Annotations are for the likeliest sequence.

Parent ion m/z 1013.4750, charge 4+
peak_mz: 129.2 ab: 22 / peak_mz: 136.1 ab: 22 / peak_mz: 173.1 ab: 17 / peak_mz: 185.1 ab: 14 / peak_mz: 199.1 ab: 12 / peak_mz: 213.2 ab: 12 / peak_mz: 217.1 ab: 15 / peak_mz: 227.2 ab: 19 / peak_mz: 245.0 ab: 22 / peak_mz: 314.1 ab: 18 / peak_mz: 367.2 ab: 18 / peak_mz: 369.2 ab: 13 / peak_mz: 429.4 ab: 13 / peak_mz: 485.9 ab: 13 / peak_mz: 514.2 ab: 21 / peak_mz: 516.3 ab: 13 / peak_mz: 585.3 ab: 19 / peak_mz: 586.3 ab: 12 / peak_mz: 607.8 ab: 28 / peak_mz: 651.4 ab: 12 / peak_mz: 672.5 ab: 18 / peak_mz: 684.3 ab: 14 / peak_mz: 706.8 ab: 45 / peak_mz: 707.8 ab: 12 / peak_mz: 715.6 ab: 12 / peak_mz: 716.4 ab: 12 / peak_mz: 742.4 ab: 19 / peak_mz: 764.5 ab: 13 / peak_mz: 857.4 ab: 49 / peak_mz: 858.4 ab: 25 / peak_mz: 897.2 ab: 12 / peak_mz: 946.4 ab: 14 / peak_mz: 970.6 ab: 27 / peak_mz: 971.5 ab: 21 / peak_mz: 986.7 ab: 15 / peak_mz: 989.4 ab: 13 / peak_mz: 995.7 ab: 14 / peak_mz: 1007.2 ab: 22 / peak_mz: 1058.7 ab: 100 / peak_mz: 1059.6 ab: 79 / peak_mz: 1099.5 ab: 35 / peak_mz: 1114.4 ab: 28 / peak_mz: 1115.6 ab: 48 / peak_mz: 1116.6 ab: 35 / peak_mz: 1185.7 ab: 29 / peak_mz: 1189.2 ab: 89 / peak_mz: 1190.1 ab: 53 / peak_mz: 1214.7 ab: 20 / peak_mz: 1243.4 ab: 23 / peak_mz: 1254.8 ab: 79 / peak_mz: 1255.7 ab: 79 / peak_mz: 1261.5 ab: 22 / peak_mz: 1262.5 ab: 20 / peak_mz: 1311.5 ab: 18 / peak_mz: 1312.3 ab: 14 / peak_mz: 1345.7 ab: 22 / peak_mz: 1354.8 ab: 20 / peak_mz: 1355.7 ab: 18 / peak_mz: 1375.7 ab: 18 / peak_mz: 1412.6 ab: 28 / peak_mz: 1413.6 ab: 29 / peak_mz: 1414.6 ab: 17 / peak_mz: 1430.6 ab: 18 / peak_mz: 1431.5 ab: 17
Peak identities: y(3)+ at 367.2; y(4)+ at 514.2; y(5)+ at 585.3; y(6)+ at 684.3; y(10)+ at 1114.4; y(11)+ at 1261.5; y(18)++ at 1058.7; y(19)++ at 1115.6; y(20)++ at 1189.2; y(21)++ at 1254.8; y(22)++ at 1311.5; y(23)++ at 1354.8; b(2)+ at 213.2; b(3)+ at 369.2; b(4)+ at 516.3; b(6)+ at 742.4; b(7)+ at 857.4; b(7)++ at 429.4; b(8)+ at 970.6; b(8)++ at 485.9; b(9)+ at 1099.5; b(10)+ at 1214.7; b(10)++ at 607.8; b(11)++ at 672.5; b(12)+ at 1430.6; y(23)-H2O++ at 1345.7; b(12)-H2O+ at 1412.6; b(12)-NH3+ at 1413.6; a(2)+ or b(3)++ at 185.1; imm(Y) at 136.1; b(7)+ iso1 at 858.4; b(8)+ iso1 at 971.5; y(11)+ iso1 at 1262.5; b(12)-NH3+ iso1 at 1414.6; b(12)+ iso1 at 1431.5
Proposed peptide: LVRFPEDIEDESIMFNPEYSHQIFGDEEVAFGYK
Reliability: high
Other possibilities: none close
Mods: none | Elemental formula: C185H264N42O59S | Calculated mass: 4049.8670 Da | Error: +1.0 ppm | Matched intensity: 59% | Cleavages seen: 20 of 33 | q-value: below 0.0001 | Organism: Xenopus laevis | Precursor neutral mass: 4049.871 Da

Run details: The origin of the sample is Xenopus laevis. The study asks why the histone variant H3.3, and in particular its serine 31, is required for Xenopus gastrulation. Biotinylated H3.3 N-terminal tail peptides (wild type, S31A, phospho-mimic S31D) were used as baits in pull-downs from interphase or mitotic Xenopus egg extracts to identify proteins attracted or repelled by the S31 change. Sample details: material: egg extract; extract: biotinylated H3.3 N-terminal tail peptide pull-down, streptavidin beads. Protease used: trypsin. For these measurements the instrument was Orbitrap Fusion and fragmentation was done by HCD. Low-resolution MS/MS; allow 0.5 m/z on fragment masses.